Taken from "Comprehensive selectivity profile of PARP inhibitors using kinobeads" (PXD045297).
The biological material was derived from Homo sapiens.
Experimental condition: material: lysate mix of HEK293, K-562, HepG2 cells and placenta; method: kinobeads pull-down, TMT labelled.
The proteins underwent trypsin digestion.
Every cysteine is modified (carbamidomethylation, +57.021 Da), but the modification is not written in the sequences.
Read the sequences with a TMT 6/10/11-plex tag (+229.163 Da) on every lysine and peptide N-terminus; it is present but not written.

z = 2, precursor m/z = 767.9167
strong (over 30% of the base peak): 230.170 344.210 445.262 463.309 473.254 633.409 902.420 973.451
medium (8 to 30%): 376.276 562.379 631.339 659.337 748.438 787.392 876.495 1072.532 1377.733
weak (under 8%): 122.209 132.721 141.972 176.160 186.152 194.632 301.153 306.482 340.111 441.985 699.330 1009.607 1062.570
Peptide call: NEWQDAVSK
Estimated probability: 99%
Mods: only the fixed ones
Error: -0.3 ppm
Explained intensity: 86%
Bonds covered: 8 of 8
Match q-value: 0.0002
Source protein: Aldehyde dehydrogenase X, mitochondrial (ALDH1B1, P30837)
Position in protein: 43-51
Neutral mass: 1533.819 Da
Cleavage: one end was not made by the enzyme
Order taken from the database: none
What each peak is: 230.170 cleaved tag | 344.210 b1 | 376.276 y1 | 445.262 a2 | 463.309 y2 | 473.254 b2 | 562.379 y3 | 631.339 a3 | 633.409 y4 | 659.337 b3 | 748.438 y5 | 787.392 b4 | 876.495 y6 | 902.420 b5 | 973.451 b6 | 1062.570 y7 | 1072.532 b7